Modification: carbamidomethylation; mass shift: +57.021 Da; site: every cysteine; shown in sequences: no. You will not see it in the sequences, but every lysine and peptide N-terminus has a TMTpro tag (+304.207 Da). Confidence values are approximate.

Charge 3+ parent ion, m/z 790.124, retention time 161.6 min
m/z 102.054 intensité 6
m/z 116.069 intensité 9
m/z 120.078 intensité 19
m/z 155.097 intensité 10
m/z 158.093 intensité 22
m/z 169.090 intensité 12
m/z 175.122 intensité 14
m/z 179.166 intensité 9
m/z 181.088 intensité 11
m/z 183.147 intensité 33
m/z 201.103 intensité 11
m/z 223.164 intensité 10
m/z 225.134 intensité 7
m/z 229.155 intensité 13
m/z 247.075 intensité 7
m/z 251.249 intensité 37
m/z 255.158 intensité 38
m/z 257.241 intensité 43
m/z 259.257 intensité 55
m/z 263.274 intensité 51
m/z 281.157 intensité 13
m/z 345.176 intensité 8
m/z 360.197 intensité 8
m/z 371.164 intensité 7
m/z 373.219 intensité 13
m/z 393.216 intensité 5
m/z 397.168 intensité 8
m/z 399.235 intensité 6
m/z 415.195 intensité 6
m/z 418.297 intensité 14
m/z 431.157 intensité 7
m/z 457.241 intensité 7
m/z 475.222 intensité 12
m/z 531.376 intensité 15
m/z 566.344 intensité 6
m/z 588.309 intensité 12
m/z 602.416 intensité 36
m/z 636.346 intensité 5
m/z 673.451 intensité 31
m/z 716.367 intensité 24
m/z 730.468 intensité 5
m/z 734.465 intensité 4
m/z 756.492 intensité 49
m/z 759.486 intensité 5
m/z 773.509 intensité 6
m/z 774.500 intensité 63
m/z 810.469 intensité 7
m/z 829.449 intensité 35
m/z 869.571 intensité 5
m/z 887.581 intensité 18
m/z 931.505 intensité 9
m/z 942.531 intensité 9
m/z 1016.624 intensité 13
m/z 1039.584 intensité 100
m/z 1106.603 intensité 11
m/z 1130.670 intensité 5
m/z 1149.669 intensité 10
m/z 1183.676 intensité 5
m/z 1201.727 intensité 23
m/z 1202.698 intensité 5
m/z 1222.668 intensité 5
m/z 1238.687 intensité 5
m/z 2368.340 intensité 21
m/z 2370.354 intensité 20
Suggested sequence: IIAATIENAQPILQIDNAR - 0.70 or IIAATLENAQPILQIDNAR - 0.25
Ions assigned, taking the likeliest candidate: imm(E) at 102.054, y1-NH3+ at 158.093, y1+ at 175.122, y3+ at 360.197, b1+ at 418.297, y4+ at 475.222, b2+ at 531.376, y5+ at 588.309, b3+ at 602.416, b4+ at 673.451, y6+ at 716.367, b5-H2O+ at 756.492, b5+ at 774.500, y7+ at 829.449, b6-H2O+ at 869.571, b6+ at 887.581, y8+ at 942.531, b7+ at 1016.624, y9+ at 1039.584, b8+ at 1130.670, b9-H2O+ at 1183.676, y11+ at 1238.687, precursor+ at 2368.340

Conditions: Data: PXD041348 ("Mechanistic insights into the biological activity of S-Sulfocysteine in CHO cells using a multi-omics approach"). Species sampled: Cricetulus griseus. Experimental condition: run type: fraction series; strain: CHO-K1 GS; material: cells; extract: tryptic peptides, high pH reversed-phase fraction; fraction: fraction 3. Proteolytic enzyme: trypsin. Spectra from timsTOF Pro.